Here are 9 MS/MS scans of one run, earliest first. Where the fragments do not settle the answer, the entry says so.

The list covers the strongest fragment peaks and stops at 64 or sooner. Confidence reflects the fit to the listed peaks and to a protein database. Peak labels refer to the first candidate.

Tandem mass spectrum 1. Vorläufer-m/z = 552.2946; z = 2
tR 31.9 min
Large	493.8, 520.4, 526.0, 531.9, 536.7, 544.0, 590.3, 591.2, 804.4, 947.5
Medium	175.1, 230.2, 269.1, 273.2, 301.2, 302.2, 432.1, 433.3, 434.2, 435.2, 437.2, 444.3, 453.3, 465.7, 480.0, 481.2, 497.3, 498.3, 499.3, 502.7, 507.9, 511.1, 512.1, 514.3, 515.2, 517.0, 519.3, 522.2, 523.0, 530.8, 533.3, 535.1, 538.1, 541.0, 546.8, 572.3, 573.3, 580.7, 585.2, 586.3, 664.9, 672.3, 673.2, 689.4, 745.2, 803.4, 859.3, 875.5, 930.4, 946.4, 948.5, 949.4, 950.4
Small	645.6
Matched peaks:
m/z 175.1: y1 +R
m/z 514.3: y5
m/z 585.2: y6 +A
m/z 672.3: y7 +S
m/z 803.4: y8 +M
m/z 301.2: b1 +[TMT6plex]-A
m/z 432.1: b2 +M
m/z 519.3: b3 +S
m/z 590.3: b4 +A
m/z 497.3: y5-NH3
m/z 572.3: b4-H2O
m/z 273.2: a1
Plausible peptides: {"[TMT6plex]-AMSAPGNAR": 0.99}
Molecular formula: C42[13C]4H79N14[15N]O14S
Calculated mass: 1102.5756 Da
Termini: one end was not made by the enzyme
Order taken from the database: P5-A8

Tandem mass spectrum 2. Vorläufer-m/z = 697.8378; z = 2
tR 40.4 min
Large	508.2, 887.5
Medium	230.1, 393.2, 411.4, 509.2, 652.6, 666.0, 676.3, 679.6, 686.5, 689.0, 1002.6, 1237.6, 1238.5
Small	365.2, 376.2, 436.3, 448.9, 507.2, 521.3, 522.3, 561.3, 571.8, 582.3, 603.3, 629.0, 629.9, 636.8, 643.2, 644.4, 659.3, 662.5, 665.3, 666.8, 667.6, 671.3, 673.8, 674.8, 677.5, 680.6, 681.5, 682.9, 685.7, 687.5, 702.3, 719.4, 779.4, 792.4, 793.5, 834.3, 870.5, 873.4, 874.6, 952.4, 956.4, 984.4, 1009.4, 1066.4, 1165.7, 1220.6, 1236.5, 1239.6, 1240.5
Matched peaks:
m/z 603.3: y6
m/z 702.3: y7 +V
m/z 887.5: y9 +GQ
m/z 1002.6: y10 +N[Deamidated]
m/z 393.2: b1 +[TMT6plex]-Y
m/z 508.2: b2 +N[Deamidated]
m/z 792.4: b5 +GQV
m/z 952.4: b6 +C[Carbamidomethyl]
m/z 1009.4: b7 +G
m/z 1220.6: b10 +GPG
m/z 870.5: y9-NH3
m/z 984.4: y10-H2O
m/z 676.3: b4-NH3
m/z 365.2: a1
m/z 665.3: a4
m/z 689.0: precursor-H2O²⁺
m/z 509.2: b2+i
m/z 677.5: b4-NH3+i
m/z 793.5: b5+i
Plausible peptides: {"[TMT6plex]-YN[Deamidated]GQVC[Carbamidomethyl]GGPGR": 0.99}
Molecular formula: C55[13C]4H92N17[15N]O19S
Calculated mass: 1393.6611 Da
Order taken from the database: G3-Q4, G8-G10

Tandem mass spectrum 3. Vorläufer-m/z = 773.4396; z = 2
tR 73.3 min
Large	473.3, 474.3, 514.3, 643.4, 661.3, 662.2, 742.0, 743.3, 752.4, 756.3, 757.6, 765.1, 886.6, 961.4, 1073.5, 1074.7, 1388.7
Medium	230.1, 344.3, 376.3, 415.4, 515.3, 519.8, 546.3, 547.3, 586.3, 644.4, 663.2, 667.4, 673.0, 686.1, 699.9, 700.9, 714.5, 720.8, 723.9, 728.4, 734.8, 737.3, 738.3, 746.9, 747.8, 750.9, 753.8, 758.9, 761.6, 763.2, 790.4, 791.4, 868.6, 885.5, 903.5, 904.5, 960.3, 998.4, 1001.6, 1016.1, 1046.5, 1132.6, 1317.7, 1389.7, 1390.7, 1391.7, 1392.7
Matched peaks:
m/z 376.3: y1 +K[TMT6plex]
m/z 473.3: y2 +P
m/z 586.3: y3 +L
m/z 643.4: y4 +G
m/z 756.3: y5 +I
m/z 885.5: y6 +E
m/z 344.3: b1 +[TMT6plex]-N
m/z 546.3: b3 +AM
m/z 661.3: b4 +D
m/z 790.4: b5 +E
m/z 903.5: b6 +I
m/z 960.3: b7 +G
m/z 1073.5: b8 +L
Plausible peptides: {"[TMT6plex]-NAMDEIGLPK[TMT6plex]": 0.99}
Molecular formula: C62[13C]8H118N14[15N]2O20S
Calculated mass: 1544.8638 Da
Termini: one end was not made by the enzyme
Order taken from the database: A2-M3

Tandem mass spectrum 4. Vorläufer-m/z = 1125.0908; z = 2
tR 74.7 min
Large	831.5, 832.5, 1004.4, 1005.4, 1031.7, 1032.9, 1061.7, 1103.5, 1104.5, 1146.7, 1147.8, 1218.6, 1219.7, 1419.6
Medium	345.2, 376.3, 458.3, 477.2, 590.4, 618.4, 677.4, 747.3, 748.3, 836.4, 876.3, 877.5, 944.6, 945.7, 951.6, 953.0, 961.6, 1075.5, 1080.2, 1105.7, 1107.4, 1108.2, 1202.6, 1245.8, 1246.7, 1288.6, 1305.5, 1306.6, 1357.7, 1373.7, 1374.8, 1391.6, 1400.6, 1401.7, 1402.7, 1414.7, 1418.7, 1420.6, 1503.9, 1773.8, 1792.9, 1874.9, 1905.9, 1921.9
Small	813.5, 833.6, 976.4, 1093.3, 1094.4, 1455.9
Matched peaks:
m/z 376.3: y1 +K[TMT6plex]
m/z 477.2: y2 +T
m/z 677.4: y4 +SI
m/z 831.5: y6 +PG
m/z 944.6: y7 +L
m/z 1031.7: y8 +S
m/z 1146.7: y9 +N[Deamidated]
m/z 1245.8: y10 +V
m/z 1373.7: y11 +Q
m/z 953.0: y15²⁺
m/z 345.2: b1 +[TMT6plex]-D
m/z 458.3: b2 +I
m/z 618.4: b3 +C[Carbamidomethyl]
m/z 747.3: b4 +E
m/z 876.3: b5 +E
m/z 1004.4: b6 +Q
m/z 1103.5: b7 +V
m/z 1218.6: b8 +N[Deamidated]
m/z 1305.5: b9 +S
m/z 1418.7: b10 +L
m/z 813.5: y6-H2O
m/z 1288.6: b9-NH3
m/z 1400.6: b10-H2O
m/z 1401.7: b10-NH3
m/z 976.4: a6
m/z 1075.5: a7
m/z 748.3: b4+i
m/z 832.5: y6+i
m/z 877.5: b5+i
m/z 945.7: y7+i
m/z 1374.8: y11+i
m/z 1402.7: b10-NH3+i
Plausible peptides: {"[TMT6plex]-DIC[Carbamidomethyl]EEQVN[Deamidated]SLPGSITK[TMT6plex]": 0.99}
Molecular formula: C90[13C]8H163N21[15N]2O34S
Calculated mass: 2248.1663 Da
Order taken from the database: P11-G12, S13-I14

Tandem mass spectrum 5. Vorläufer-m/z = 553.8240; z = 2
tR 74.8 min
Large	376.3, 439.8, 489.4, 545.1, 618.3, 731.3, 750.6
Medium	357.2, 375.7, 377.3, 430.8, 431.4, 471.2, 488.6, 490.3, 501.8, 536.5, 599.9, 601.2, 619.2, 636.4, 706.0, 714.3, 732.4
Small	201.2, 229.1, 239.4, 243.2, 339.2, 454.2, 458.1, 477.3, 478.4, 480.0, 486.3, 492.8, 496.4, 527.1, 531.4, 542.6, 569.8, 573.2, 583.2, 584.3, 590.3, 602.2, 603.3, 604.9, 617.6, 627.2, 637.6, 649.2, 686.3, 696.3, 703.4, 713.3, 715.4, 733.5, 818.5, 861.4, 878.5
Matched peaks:
m/z 376.3: y1 +K[TMT6plex]
m/z 489.4: y2 +L
m/z 636.4: y3 +F
m/z 750.6: y4 +N
m/z 439.8: y5²⁺ +Q
m/z 229.1: b2 +DL
m/z 357.2: b3 +Q
m/z 471.2: b4 +N
m/z 618.3: b5 +F
m/z 731.3: b6 +L
m/z 454.2: b4-NH3
m/z 601.2: b5-NH3
m/z 714.3: b6-NH3
m/z 201.2: a2
m/z 590.3: a5
m/z 545.1: precursor-H2O²⁺
m/z 377.3: y1+i
m/z 490.3: y2+i
m/z 602.2: b5-NH3+i
m/z 619.2: b5+i
m/z 637.6: y3+i
m/z 715.4: b6-NH3+i
m/z 732.4: b6+i
Plausible peptides: {"DLQNFLK[TMT6plex]": 0.99}
Molecular formula: C48[13C]4H84N11[15N]O14
Calculated mass: 1105.6334 Da
Order taken from the database: D1-L2

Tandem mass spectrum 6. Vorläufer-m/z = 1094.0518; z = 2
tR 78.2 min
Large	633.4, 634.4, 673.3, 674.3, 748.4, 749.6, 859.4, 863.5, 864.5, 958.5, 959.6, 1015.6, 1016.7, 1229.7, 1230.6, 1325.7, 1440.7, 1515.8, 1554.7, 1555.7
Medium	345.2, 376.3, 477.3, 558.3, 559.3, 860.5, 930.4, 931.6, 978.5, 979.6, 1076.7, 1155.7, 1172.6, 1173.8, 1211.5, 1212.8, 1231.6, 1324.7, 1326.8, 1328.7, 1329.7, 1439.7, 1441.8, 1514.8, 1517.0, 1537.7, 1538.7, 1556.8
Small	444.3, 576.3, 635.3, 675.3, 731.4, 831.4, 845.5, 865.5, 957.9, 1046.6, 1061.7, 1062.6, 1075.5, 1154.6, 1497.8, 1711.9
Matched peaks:
m/z 376.3: y1 +K[TMT6plex]
m/z 477.3: y2 +T
m/z 576.3: y3 +V
m/z 633.4: y4 +G
m/z 748.4: y5 +N[Deamidated]
m/z 863.5: y6 +D
m/z 978.5: y7 +N[Deamidated]
m/z 1075.5: y8 +P
m/z 1172.6: y9 +P
m/z 1229.7: y10 +G
m/z 1328.7: y11 +V
m/z 1514.8: y12 +W
m/z 345.2: b1 +[TMT6plex]-D
m/z 444.3: b2 +V
m/z 558.3: b3 +N
m/z 673.3: b4 +D
m/z 859.4: b5 +W
m/z 958.5: b6 +V
m/z 1015.6: b7 +G
m/z 1324.7: b10 +PPN[Deamidated]
m/z 1439.7: b11 +D
m/z 1554.7: b12 +N[Deamidated]
m/z 731.4: y5-NH3
m/z 845.5: y6-H2O
m/z 1154.6: y9-H2O
m/z 1155.7: y9-NH3
m/z 1211.5: y10-H2O
m/z 1497.8: y12-NH3
m/z 1537.7: b12-NH3
m/z 831.4: a5
m/z 930.4: a6
m/z 634.4: y4+i
m/z 674.3: b4+i
m/z 749.6: y5+i
m/z 860.5: b5+i
m/z 864.5: y6+i
m/z 1329.7: y11+i
m/z 1538.7: b12-NH3+i
Plausible peptides: {"[TMT6plex]-DVNDWVGPPN[Deamidated]DN[Deamidated]GVTK[TMT6plex]": 0.99}
Molecular formula: C90[13C]8H149N21[15N]2O33
Calculated mass: 2186.0897 Da
Order taken from the database: none

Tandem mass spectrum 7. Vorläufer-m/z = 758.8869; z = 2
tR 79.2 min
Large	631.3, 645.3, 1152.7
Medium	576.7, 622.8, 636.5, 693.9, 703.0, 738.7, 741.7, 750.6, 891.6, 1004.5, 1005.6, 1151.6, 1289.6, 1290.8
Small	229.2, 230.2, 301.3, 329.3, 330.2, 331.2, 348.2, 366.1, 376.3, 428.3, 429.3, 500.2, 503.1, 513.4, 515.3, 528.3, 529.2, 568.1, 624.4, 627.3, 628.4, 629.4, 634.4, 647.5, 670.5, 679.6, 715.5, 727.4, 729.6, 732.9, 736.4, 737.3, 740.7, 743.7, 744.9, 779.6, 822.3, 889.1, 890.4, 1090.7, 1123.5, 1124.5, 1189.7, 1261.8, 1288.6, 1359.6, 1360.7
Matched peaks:
m/z 229.2: y2 +PL
m/z 366.1: y3 +H
m/z 627.3: y5 +NF
m/z 329.3: b1 +[TMT6plex]-V
m/z 428.3: b2 +V
m/z 515.3: b3 +S
m/z 890.4: b6 +MDE
m/z 1004.5: b7 +N
m/z 1151.6: b8 +F
m/z 1288.6: b9 +H
m/z 645.3: b9²⁺
m/z 348.2: y3-H2O
m/z 628.4: b4-H2O
m/z 750.6: precursor-NH3²⁺
m/z 429.3: b2+i
m/z 629.4: b4-H2O+i
Plausible peptides: {"[TMT6plex]-VVSMDENFHPL": 0.99}
Molecular formula: C65[13C]4H106N15[15N]O20S
Calculated mass: 1515.7595 Da
Termini: one end was not made by the enzyme
Order taken from the database: M4-E6, P10-L11

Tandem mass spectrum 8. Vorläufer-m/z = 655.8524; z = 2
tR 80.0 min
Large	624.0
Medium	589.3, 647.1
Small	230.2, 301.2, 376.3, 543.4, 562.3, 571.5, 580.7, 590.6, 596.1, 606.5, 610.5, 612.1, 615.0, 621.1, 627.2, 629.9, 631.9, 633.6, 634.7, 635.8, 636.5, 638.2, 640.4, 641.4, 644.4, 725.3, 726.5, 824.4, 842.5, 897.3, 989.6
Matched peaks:
m/z 543.4: b3 +[TMT6plex]-ALE
m/z 647.1: precursor-H2O²⁺
Plausible peptides: {"[TMT6plex]-ALEDLAM[Oxidation]FR": 0.80, "something unlisted": 0.20}

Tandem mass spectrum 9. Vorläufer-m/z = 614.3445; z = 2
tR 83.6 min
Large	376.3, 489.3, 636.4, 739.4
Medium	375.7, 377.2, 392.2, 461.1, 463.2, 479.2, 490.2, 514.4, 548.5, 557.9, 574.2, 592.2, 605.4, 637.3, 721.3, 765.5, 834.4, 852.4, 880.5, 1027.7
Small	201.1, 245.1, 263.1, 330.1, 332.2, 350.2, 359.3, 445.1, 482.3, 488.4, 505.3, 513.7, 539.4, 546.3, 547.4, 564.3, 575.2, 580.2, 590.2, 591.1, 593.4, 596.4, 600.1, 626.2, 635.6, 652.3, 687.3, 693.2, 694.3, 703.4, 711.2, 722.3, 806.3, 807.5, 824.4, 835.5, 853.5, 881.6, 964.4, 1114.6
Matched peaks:
m/z 376.3: y1 +K[TMT6plex]
m/z 489.3: y2 +I
m/z 636.4: y3 +F
m/z 765.5: y4 +E
m/z 880.5: y5 +D
m/z 514.4: y6²⁺ +F
m/z 557.9: y7²⁺ +S
m/z 463.2: b4
m/z 592.2: b5 +E
m/z 739.4: b6 +F
m/z 852.4: b7 +I
m/z 505.3: y6-H2O²⁺
m/z 330.1: b3-H2O
m/z 574.2: b5-H2O
m/z 721.3: b6-H2O
m/z 834.4: b7-H2O
m/z 564.3: a5
m/z 824.4: a7
m/z 605.4: precursor-H2O²⁺
m/z 377.2: y1+i
m/z 490.2: y2+i
m/z 575.2: b5-H2O+i
m/z 593.4: b5+i
m/z 637.3: y3+i
m/z 835.5: b7-H2O+i
m/z 853.5: b7+i
m/z 881.6: y5+i
Plausible peptides: {"ISFDEFIK[TMT6plex]": 0.99}
Molecular formula: C56[13C]4H91N10[15N]O16
Calculated mass: 1226.6750 Da
Order taken from the database: none

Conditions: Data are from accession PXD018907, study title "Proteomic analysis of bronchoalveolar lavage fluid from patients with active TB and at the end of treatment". Sample source (organism): Homo sapiens. Exploratory study of the host proteome in bronchoalveolar lavage fluid supernatant from tuberculosis patients, comparing active pretreatment TB cases with clinically cured patients at the end of standard 6-month therapy (one of whom later relapsed). All ten patient samples were multiplexed in a single TMT 10-plex set and fractionated into 10 fractions before LC-MS. The sample: material: bronchoalveolar lavage fluid supernatant; mixed groups: active TB pretreatment and end of treatment in one TMT set; extract: albumin and IgG depleted, C18 StageTip fractionated peptides; fraction: fraction 3. Digestion was done with trypsin. Spectra were recorded on Orbitrap Fusion Lumos using CID fragmentation. Expect fragment mass errors of up to 0.5 m/z.